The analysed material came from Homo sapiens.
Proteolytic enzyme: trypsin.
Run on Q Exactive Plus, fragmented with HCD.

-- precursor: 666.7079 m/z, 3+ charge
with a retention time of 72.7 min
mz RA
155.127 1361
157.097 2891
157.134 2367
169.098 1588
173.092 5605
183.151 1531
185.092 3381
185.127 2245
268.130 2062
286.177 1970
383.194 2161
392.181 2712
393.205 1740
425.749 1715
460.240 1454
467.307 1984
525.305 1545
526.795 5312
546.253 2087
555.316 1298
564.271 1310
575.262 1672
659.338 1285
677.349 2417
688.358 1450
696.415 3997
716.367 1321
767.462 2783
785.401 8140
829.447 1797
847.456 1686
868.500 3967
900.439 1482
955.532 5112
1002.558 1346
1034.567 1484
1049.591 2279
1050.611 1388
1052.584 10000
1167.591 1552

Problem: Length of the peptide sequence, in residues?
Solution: 19 residues in total.

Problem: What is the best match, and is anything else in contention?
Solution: TALYDLLGVPSTATQAQIK[+8.0142] - 99%

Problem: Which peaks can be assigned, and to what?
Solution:
- y1, 155.127
- int GV, 157.097
- int AL-CO, 157.134
- b2, 173.092
- int PS, 185.092
- int AL, 185.127
- b3, 286.177
- int LYD, 392.181
- y8-H2O^2, 425.749
- y4, 467.307
- y10^2, 526.795
- b5-H2O, 546.253
- b5, 564.271
- b6-H2O, 659.338
- b6, 677.349
- y6, 696.415
- b8-H2O, 829.447
- b8, 847.456
- y8, 868.500
- y9, 955.532
- y10-H2O, 1034.567
- y10, 1052.584

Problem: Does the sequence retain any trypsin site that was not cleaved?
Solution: The peptide contains none.

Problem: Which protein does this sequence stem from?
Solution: DnaJ homolog subfamily C member 30, mitochondrial (DNAJC30, Q96LL9), residues 48 to 66.

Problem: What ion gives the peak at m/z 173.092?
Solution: m/z 173.092 is assigned as b2, that is, the first 2 residues (TA), charge 1+.